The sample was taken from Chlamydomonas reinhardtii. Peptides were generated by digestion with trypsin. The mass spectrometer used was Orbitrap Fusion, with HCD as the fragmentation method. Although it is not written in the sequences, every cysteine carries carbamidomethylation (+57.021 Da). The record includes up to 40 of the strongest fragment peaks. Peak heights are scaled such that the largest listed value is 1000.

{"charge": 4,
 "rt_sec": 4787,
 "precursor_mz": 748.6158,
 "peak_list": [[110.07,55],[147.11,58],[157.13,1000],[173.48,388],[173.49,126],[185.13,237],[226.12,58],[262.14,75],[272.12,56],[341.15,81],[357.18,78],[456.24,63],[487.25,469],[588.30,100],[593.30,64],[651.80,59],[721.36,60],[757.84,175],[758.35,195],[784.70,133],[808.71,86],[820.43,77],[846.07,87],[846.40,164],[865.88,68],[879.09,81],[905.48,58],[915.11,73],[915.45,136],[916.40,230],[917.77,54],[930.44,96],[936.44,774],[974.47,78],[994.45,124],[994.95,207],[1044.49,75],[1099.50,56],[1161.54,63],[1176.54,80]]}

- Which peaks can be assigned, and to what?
  147.11: y1+ +K | 262.14: y2+ +D | 487.25: y4+ +PQ | 588.30: y5+ +T | 651.80: y11++ | 757.84: y13++ +PD | 865.88: y15++ +SE | 916.40: y16++ +T | 994.45: y18++ +GV | 1176.54: y21++ +HQV | 784.70: y21+++ | 846.07: y23+++ +LA | 879.09: y24+++ +V | 936.44: y26+++ +GD | 185.13: b2+ +AL | 357.18: b4+ +GD | 456.24: b5+ +V | 905.48: b9+ | 1099.50: y20-NH3++ | 157.13: a2+ | 226.12: int. PQ | 272.12: int. GDV | 341.15: int. PQD | 110.07: imm H | 758.35: y13++ isotope | 846.40: y23+++ isotope | 994.95: y18++ isotope

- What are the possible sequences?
  ALGDVLAHQVGVTSEPDHSTM[+15.9949]ELTPQDK (high, 99%)

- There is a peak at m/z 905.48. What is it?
  The identity of the m/z 905.48 peak is b9+: the first 9 residues (ALGDVLAHQ), charge 1+.

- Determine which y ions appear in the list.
  y1, y2, y4, y5, y11, y13, y15, y16, y18, y21, y23, y24 and y26.

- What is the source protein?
  PPM-type phosphatase domain-containing protein (CHLRE_01g030200v5, A8HQG8), residues 333 to 360.